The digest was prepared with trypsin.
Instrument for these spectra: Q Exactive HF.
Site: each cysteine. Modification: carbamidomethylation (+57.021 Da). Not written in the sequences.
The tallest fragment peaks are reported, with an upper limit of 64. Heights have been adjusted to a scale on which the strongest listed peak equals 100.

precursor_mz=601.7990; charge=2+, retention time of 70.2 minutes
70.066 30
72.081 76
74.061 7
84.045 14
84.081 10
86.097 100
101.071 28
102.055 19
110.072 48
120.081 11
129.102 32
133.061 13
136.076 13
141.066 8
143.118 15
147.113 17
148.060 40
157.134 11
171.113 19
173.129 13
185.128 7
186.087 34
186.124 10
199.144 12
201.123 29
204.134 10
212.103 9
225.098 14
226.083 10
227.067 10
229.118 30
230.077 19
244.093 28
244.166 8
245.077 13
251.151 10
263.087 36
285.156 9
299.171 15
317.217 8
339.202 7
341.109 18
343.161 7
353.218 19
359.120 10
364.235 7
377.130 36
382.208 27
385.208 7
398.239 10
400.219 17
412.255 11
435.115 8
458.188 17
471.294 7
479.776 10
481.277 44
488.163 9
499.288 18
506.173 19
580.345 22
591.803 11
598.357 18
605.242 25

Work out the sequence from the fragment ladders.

The precursor, m/z 601.7990 with charge state 2+, has neutral mass 1201.583 Da.

y ladder (C-terminus first), start = water + proton (19.018):
y1 148.060: +129.042 = E
y2 263.087: +115.027 = D
y3 377.130: +114.043 = N
y4 506.173: +129.043 = E
y5 605.242: +99.069 = V
From the last y ion to the intact peptide (MH+): 597.35 = a gap, not read here

Reading from the N-terminal end, the b series starts at a proton (1.007):
b2 171.113: +170.106 = a gap that may be A + V, or G + L/I (this step gives no order)
b3 299.171: +128.058 = Q
b4 400.219: +101.048 = T
b5 499.288: +99.069 = V
b6 598.357: +99.069 = V

What the steps support is [170.106 Da]QTVVVENDE; they leave the rest open.

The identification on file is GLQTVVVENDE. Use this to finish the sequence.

170.106 Da is GL, whose residues add up to 170.106.
The peptide's calculated mass is 1201.583 Da.

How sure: confident
Ions assigned: [(72.081, "immonium V"), (74.061, "immonium T"), (84.045, "immonium E-H2O"), (86.097, "immonium L/I"), (101.071, "immonium Q"), (102.055, "immonium E"), (143.118, "a2"), (148.060, "y1"), (171.113, "b2"), (173.129, "int. TV-CO"), (199.144, "int. VV"), (201.123, "int. TV"), (226.083, "int. EN-H2O"), (229.118, "int. VE"), (230.077, "int. ND"), (244.093, "int. EN"), (245.077, "y2-H2O"), (263.087, "y2"), (299.171, "b3"), (343.161, "int. VEN"), (359.120, "y3-H2O"), (377.130, "y3"), (382.208, "b4-H2O"), (400.219, "b4"), (458.188, "int. VEND"), (471.294, "a5"), (481.277, "b5-H2O"), (488.163, "y4-H2O"), (499.288, "b5"), (506.173, "y4"), (580.345, "b6-H2O"), (598.357, "b6"), (605.242, "y5")]